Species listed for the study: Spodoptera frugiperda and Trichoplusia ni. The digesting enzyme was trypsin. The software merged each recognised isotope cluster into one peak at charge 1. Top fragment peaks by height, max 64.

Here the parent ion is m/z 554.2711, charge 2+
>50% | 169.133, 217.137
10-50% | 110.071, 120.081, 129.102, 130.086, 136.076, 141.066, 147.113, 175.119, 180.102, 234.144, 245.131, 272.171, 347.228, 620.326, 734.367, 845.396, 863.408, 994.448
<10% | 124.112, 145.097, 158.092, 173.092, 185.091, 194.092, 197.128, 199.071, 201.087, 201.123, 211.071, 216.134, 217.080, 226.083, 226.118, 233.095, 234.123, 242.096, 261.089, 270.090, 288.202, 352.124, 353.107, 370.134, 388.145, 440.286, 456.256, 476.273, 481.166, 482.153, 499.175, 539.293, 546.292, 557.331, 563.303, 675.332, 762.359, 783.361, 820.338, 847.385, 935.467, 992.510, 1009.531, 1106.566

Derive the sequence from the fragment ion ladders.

The precursor is at m/z 554.2711, its charge is 2+, and its neutral mass is 1106.528 Da.

y series, reading in from the C-terminus, initial value water plus a proton (19.018):
y1 147.113: +128.095 = K
y2 234.144: +87.031 = S
y3 347.228: +113.084 = L/I
y4 476.273: +129.045 = E
y5 563.303: +87.030 = S
y6 620.326: +57.023 = G
y7 734.367: +114.041 = N
y8 863.408: +129.041 = E
y9 994.448: +131.040 = M
Final y -> MH+: 113.09 = L/I

For the matched peptide, IMENGSELSK, the calculated mass is 1106.528 Da. Telling L from I takes more than these masses.

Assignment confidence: 0.99
Fragment annotation:
* 217.137 = a2
* 863.408 = y8
* 129.102 = y1-18
* 147.113 = y1
* 734.367 = y7
* 994.448 = y9
* 845.396 = y8-18
* 234.144 = y2
* 130.086 = y1-17
* 347.228 = y3
* 245.131 = b2
* 620.326 = y6
* 476.273 = y4
* 388.145 = internal ENGS
* 216.134 = y2-18
* 563.303 = y5